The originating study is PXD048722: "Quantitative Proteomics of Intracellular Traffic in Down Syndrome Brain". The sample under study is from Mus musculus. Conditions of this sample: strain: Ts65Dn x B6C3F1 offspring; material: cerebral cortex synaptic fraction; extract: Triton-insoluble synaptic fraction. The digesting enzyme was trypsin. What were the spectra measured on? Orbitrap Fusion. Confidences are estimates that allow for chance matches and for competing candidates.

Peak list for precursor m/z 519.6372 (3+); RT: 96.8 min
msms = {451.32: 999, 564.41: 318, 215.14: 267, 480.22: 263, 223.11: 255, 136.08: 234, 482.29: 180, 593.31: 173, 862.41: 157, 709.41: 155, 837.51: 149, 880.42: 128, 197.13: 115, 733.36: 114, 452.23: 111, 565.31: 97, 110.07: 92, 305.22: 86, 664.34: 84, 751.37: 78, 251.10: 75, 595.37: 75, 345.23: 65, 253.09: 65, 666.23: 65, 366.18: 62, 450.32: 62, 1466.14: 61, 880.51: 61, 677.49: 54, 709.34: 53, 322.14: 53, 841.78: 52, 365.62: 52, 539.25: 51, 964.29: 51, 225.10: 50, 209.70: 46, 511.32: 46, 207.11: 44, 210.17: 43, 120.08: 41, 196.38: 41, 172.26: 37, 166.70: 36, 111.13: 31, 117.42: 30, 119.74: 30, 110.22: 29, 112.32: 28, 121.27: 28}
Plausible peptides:
  VQDHIASELLK(+304.21): 99%
Elemental formula: C63[13C]7H118N16[15N]2O21 | Calculated monoisotopic mass: 1555.8894 Da | Mass error: +0.2 ppm | Explained intensity: 53% | Protein: Microtubule-associated protein 6 (Map6, Q7TSJ2) | Protein positions: 663-673 | Organism: Mus musculus | Precursor neutral mass: 1555.890 Da
Fragment matches: 451.32 is y1, 564.41 is y2, 677.49 is y3, 480.22 is b4, 593.31 is b5, 664.34 is b6, 751.37 is b7, 880.42 is b8, 733.36 is b7-H2O, 862.41 is b8-H2O, 452.23 is a4, 565.31 is a5, 225.10 is internal-DH-CO, 253.09 is internal-DH, 366.18 is internal-DHI, 110.07 is immonium H, 305.22 is whole tag